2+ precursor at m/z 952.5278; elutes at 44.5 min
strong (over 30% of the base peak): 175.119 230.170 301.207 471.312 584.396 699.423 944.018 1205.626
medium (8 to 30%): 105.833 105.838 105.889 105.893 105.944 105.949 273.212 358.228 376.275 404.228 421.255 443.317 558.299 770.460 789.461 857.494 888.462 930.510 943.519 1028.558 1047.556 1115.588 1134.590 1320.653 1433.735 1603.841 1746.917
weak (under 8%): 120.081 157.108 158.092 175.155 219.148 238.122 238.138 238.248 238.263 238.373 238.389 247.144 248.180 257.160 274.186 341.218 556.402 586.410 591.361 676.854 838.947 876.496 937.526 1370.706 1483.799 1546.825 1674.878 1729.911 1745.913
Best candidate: [TMT6plex]-AGLIDASGNSPTGIFVR
Confidence: 99%
Molecular formula: C81[13C]4H139N22[15N]O26
Calculated monoisotopic mass: 1903.0366 Da
Mass error: +2.3 ppm
Observed mass: 1903.041 Da
Order taken from the database: G8-N9, P11-T12
Explained peaks: 120.08 is F immonium, 157.11 is y1-H2O, 158.09 is y1-NH3, 175.12 is y1, 219.15 is internal FV-CO, 230.17 is intact tag, 247.14 is internal FV, 257.16 is y2-NH3, 273.21 is a1, 274.19 is y2, 301.21 is b1, 358.23 is b2, 404.23 is y3-NH3, 421.26 is y3, 443.32 is a3, 471.31 is b3, 556.40 is a4, 584.40 is b4, 591.36 is y5, 699.42 is b5, 770.46 is b6, 789.46 is y7, 857.49 is b7, 876.50 is y8, 943.52 is precursor-H2O++, 944.02 is precursor-NH3++, 1028.56 is b9, 1047.56 is y10, 1115.59 is b10, 1134.59 is y11, 1205.63 is y12, 1320.65 is y13, 1370.71 is b13, 1433.74 is y14, 1483.80 is b14, 1546.83 is y15, 1603.84 is y16

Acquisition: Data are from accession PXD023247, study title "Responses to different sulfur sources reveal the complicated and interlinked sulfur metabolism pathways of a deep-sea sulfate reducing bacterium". Organism of origin: Oceanidesulfovibrio marinus. Conditions of this sample: run type: fraction series; strain: CS1; material: cells. The digesting enzyme was trypsin. The instrument was Q Exactive Plus, and the fragmentation method was HCD.